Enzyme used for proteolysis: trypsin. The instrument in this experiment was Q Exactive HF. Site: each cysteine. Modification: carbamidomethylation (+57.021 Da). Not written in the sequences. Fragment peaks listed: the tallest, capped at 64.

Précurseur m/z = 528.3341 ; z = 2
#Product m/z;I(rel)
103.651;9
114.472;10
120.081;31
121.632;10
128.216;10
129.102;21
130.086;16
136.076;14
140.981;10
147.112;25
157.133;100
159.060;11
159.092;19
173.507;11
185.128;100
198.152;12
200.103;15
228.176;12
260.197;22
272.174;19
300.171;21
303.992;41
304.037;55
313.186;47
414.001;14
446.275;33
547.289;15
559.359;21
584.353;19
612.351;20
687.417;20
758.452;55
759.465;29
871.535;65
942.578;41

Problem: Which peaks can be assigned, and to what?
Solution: {"a2": 157.13, "b2": 185.13, "y7": 871.54, "y6": 758.45, "int(LAQ)": 313.19, "y8": 942.58, "y3": 446.28, "y1": 147.11, "y2": 260.20, "int(IW)": 300.17, "y1-H2O": 129.10, "y4": 559.36, "y5": 687.42, "int(IW-CO)": 272.17, "imm(W)": 159.09, "y1-NH3": 130.09, "int(AQ)": 200.10}

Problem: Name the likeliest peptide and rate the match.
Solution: IALAQIWLK
How sure: very strong